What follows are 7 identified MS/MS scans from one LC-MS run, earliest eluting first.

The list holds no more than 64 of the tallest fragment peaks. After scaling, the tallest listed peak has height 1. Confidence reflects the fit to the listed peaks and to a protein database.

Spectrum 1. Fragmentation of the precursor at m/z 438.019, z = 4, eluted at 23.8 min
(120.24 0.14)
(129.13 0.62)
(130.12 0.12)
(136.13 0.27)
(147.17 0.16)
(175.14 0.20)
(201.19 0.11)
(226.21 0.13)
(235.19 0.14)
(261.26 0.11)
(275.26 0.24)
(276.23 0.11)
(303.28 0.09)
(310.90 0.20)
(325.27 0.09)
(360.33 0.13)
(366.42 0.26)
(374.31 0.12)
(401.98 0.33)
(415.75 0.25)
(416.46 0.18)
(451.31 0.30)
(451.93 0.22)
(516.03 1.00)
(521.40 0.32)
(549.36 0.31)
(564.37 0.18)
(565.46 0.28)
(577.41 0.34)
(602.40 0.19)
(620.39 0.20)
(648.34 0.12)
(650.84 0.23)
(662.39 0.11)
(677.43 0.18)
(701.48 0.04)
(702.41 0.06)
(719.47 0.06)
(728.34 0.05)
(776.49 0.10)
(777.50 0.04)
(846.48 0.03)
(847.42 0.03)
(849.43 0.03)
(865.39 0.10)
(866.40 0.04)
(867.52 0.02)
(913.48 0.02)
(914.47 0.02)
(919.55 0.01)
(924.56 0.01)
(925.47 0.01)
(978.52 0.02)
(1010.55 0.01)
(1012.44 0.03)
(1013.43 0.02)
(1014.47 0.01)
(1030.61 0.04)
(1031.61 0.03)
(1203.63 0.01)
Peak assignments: 516.03: b10(2+), 129.13: y1-H2O, 577.41: b5, 521.40: y4, 451.31: b9(2+), 565.46: b11(2+), 366.42: b7(2+), 415.75: b8(2+), 275.26: y2, 620.39: y5, 310.90: y5(2+), 602.40: y5-H2O, 147.17: y1, 120.24: imm(F), 360.33: y6(2+), 374.31: y3, 261.26: y4(2+), 702.41: y6-NH3, 719.47: y6, 701.48: y6-H2O, 1030.61: b10, 1031.61: b10 iso1, 919.55: y8
Suggested sequence: ARLVHPGVAEVVFVKK, almost certain
PTMs: none; Molecular formula: C82H137N23O19; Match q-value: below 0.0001; Taxon: Mus musculus; Residues whose order the peaks leave open: A1-H5, P6-G7

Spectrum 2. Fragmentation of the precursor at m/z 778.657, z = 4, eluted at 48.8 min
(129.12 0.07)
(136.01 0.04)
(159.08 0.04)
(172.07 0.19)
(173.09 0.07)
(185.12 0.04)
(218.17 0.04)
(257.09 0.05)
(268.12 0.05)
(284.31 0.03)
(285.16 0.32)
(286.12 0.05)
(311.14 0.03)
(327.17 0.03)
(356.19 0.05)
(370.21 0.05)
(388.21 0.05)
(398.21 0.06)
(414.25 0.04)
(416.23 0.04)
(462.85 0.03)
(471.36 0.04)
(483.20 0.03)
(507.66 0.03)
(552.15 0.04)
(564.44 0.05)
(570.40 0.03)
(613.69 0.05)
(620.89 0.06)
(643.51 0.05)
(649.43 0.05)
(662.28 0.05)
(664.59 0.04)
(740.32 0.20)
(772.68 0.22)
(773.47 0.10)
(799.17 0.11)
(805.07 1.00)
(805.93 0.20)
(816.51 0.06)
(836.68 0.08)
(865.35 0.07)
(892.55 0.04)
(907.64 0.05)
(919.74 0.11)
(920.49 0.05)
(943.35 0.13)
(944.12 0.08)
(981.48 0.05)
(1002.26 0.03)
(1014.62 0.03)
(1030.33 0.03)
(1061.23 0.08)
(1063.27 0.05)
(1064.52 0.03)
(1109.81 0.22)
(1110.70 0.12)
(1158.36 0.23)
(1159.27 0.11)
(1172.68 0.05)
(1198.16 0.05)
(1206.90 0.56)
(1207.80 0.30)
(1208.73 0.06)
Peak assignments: 805.07: y22(3+), 1206.90: y22(2+), 285.16: b3, 1158.36: y21(2+), 772.68: y21(3+), 1109.81: y20(2+), 740.32: y20(3+), 172.07: b2, 943.35: y27(3+), 919.74: y26(3+), 799.17: y22-H2O(3+) or y22-NH3(3+), 1061.23: y19(2+), 129.12: y1-H2O, 1172.68: y11, 356.19: b4, 268.12: b3-NH3, 257.09: a3, 471.36: y5, 414.25: y4, 218.17: y2, 1014.62: y9, 483.20: b6-NH3
Suggested sequence: NGIAGSSLPPPPIKHNMDIGTWDNKGPVAK, highly likely
PTMs: none; Molecular formula: C138H219N39O41S; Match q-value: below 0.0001; Taxon: Mus musculus; Residues whose order the peaks leave open: N1-G2, G5-L8, P12-I19, G20-T21, W22-K25, P27-V28, A29-K30

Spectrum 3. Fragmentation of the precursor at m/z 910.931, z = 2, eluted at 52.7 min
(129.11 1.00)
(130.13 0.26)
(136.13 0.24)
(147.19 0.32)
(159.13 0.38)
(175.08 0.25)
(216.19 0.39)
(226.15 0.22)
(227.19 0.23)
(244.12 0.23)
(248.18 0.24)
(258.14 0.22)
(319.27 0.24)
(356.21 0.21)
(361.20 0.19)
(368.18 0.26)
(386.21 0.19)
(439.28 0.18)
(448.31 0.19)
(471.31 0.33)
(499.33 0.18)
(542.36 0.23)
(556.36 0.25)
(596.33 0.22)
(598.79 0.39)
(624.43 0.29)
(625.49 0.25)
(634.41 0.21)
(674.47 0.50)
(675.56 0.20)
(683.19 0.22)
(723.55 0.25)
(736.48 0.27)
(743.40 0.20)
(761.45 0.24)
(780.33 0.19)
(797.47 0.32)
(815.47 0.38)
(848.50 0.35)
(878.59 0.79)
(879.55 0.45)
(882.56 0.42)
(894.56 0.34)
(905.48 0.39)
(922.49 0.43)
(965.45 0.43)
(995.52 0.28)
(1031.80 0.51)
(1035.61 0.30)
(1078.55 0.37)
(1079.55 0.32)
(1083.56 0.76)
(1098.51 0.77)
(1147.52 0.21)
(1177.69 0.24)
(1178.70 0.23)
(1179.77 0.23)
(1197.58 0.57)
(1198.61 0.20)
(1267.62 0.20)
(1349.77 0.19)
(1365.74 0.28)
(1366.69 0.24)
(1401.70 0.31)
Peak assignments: 129.11: y1-H2O, 1098.51: y10, 1197.58: y11, 674.47: y6, 216.19: b2, 848.50: y8, 147.19: y1, 1401.70: y13, 624.43: b6, 995.52: y9, 723.55: b7, 761.45: y7, 319.27: y3, 248.18: y2, 596.33: a6, 1147.52: b11, 675.56: y6 iso1, 1198.61: y11 iso1, 743.40: y7-H2O, 448.31: y4
Suggested sequence: SKGFGFVCFSSPEEATK, almost certain
PTMs: none; Molecular formula: C82H121N19O26S; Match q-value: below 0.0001; Residues whose order the peaks leave open: S1-K2, G3-F4, G5-F6, P12-E13

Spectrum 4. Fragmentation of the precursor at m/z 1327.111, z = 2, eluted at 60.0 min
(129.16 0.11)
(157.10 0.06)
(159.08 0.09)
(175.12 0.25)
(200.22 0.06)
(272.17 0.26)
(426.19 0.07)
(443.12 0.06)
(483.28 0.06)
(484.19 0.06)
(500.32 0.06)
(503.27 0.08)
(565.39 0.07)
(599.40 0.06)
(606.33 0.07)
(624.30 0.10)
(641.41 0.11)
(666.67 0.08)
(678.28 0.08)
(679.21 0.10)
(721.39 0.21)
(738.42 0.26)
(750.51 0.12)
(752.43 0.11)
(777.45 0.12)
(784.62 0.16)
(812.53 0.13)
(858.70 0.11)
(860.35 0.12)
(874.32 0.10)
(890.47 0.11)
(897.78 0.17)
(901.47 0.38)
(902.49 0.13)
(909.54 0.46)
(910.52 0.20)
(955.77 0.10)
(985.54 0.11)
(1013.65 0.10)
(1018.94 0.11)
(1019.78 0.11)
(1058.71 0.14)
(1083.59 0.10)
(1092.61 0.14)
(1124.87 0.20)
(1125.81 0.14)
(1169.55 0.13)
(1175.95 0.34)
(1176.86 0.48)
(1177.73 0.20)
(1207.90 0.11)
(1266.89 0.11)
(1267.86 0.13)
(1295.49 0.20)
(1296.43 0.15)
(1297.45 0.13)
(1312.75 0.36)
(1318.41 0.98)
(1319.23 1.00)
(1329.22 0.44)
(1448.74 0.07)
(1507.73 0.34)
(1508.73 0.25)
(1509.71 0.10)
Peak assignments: 1318.41: prec-H2O(2+), 901.47: y9, 738.42: y8, 272.17: b2, 175.12: y1, 721.39: y8-NH3, 812.53: b15(2+), 902.49: y9 iso1, 641.41: y7, 129.16: a1, 624.30: y7-NH3, 1448.74: a14, 565.39: a5, 157.10: y1-H2O
Suggested sequence: RDSAYSSFSTSSSIFEYPPPGGSAR, highly likely
PTMs: none; Molecular formula: C116H169N31O41; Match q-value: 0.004; Taxon: Mus musculus; Residues whose order the peaks leave open: R1-D2, S3-F15, P19-A24

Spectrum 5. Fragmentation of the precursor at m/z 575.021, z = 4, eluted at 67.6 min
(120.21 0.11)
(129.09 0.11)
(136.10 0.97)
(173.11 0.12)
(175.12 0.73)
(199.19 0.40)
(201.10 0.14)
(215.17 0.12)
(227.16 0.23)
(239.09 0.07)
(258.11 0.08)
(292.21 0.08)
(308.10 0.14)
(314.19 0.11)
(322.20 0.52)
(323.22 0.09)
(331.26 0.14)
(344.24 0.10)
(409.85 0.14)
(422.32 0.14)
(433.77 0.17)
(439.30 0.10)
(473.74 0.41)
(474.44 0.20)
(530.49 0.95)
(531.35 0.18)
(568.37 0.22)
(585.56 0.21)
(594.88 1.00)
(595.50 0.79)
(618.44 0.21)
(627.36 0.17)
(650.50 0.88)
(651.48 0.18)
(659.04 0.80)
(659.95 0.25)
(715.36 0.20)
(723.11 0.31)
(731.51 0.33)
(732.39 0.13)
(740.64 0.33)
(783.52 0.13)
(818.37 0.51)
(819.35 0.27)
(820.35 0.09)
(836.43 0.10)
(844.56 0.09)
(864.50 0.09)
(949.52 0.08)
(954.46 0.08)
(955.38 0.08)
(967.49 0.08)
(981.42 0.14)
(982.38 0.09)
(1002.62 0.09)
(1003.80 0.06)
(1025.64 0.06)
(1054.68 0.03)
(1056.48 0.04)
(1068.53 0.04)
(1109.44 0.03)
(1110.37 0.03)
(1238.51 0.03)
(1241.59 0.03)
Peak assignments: 594.88: y10(2+), 136.10: imm(Y), 530.49: y9(2+), 659.04: y11(2+), 175.12: y1, 818.37: b7, 473.74: y8(2+), 740.64: y12(2+), 731.51: y12-H2O(2+), 819.35: b7 iso1, 568.37: b5, 715.36: b6 or y6, 531.35: y4, 981.42: b8, 422.32: y7(2+), 308.10: b3, 409.85: b7(2+), 331.26: y2, 120.21: imm(F), 314.19: y2-NH3, 439.30: b4, 982.38: b8 iso1, 1109.44: b9, 1238.51: b10
Suggested sequence: VAHMEFCYQELCQLAAERR, almost certain
PTMs: none; Molecular formula: C98H153N29O29S3; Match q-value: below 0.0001; Taxon: Mus musculus; Residues whose order the peaks leave open: V1-H3, F6-C7, Q13-A15, A16-E17

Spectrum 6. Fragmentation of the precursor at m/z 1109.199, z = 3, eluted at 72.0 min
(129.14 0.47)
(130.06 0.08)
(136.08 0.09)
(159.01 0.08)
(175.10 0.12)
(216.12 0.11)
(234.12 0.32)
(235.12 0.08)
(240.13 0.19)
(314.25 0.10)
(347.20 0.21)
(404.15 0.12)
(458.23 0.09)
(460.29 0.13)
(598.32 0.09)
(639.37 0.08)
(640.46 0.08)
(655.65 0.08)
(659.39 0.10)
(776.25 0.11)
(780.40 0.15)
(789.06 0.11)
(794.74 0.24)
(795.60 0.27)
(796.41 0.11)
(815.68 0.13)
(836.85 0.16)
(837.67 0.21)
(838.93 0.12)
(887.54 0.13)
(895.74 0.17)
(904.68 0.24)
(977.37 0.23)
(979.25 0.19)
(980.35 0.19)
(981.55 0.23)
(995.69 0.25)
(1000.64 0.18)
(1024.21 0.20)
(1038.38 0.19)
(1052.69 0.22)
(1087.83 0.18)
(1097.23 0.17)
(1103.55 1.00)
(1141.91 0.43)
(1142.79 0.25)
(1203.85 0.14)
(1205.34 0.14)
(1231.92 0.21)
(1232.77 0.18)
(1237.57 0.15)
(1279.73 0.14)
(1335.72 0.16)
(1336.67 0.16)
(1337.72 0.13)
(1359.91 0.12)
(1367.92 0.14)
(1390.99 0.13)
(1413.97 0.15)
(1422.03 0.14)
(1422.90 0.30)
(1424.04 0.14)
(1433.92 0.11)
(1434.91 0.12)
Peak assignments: 1103.55: prec-H2O(3+), 129.14: y1-H2O, 234.12: y2, 347.20: y3, 979.25: b9, 240.13: b2-H2O, 895.74: b16(2+), 1336.67: y15 iso1, 836.85: y18(2+), 1335.72: y15, 460.29: y4, 1434.91: y29(2+), 216.12: y2-H2O, 1433.92: b29(2+), 458.23: b4
Suggested sequence: KEAESCDCLQGFQLTHSLGGGTGSGMGTLLISK, highly likely
PTMs: none; Molecular formula: C139H229N39O49S3; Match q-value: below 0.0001; Residues whose order the peaks leave open: K1-E4, S5-L9, Q10-T15, S17-L18, G19-L29, S32-K33

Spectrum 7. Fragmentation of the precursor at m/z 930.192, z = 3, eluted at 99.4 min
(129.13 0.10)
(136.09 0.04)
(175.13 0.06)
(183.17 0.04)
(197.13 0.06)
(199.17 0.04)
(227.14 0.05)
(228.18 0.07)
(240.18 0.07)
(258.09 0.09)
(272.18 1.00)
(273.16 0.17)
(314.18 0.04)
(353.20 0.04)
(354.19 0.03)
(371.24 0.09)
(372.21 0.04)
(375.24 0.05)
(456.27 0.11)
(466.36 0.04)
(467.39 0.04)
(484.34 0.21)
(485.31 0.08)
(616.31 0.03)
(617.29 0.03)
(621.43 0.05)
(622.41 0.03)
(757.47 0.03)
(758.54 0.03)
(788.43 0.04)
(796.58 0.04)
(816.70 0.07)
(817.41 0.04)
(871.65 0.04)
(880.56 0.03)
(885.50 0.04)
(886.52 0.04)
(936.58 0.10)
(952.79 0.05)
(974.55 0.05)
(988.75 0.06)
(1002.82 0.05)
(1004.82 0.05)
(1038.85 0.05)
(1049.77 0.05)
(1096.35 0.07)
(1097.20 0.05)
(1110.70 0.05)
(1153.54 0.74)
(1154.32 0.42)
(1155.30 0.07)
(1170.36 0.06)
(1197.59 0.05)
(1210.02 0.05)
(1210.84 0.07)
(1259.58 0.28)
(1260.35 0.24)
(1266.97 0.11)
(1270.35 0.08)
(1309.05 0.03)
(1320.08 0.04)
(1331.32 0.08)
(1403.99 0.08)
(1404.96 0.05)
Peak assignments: 272.18: y2, 1153.54: y22(2+), 1259.58: b24(2+), 484.34: b4, 371.24: b3, 258.09: b2, 485.31: b4 iso1, 240.18: b2-H2O, 175.13: y1, 1197.59: y12, 1004.82: y19(2+), 952.79: b17(2+), 466.36: b4-H2O, 353.20: b3-H2O, 885.50: y9
Suggested sequence: KELIPAEEALRLLDAQLATGGIVDPR, highly likely
PTMs: none; Molecular formula: C123H210N34O39; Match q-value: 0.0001; Taxon: Mus musculus; Residues whose order the peaks leave open: K1-E2, P5-E7, E8-D14, A15-L17, A18-D24

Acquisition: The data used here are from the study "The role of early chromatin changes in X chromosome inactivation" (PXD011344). Sample from Mus musculus. Experimental condition: strain: TX1072 female embryonic stem cell line or derived clone; material: embryonic stem cell nuclear extract; extract: anti-FLAG immunoprecipitation, on-bead digest. The protease here was trypsin. The peptide ions were fragmented by HCD; the mass spectrometer was Orbitrap Fusion. MS2 resolution: low (0.5 m/z tolerance).